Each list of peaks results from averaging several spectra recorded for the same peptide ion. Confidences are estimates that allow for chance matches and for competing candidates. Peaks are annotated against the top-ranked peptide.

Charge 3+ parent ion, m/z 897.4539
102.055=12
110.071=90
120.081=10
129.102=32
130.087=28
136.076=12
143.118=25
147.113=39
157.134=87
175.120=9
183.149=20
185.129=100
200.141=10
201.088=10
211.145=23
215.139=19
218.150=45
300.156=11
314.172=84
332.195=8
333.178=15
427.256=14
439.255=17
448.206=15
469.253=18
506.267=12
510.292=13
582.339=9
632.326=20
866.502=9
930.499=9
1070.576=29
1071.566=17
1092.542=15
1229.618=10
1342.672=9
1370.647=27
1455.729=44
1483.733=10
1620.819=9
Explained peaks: 147.113 y1; 218.150 y2; 333.178 y3; 448.206 y4; 632.326 y6; 1229.618 y11; 185.129 b2; 314.172 b3; 427.256 b4; 129.102 y1-H2O; 130.087 y1-NH3; 200.141 y2-H2O; 157.134 a2; 183.149 internal-PL-CO; 211.145 internal-PL; 300.156 internal-ALD; 102.055 imm. E; 110.071 imm. H; 136.076 imm. Y
Call: AIELLGTMQGGYNIHPLIDALDDAK, carrying a sodium ion in place of a proton (+21.982 Da) at an undetermined site
Certainty: very strong
Could also be: n/a
Protein match: Aconitate hydratase B (acnB, P36683)
Protein positions: 86-110

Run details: Species of origin: Escherichia coli. Which fragmentation method? HCD.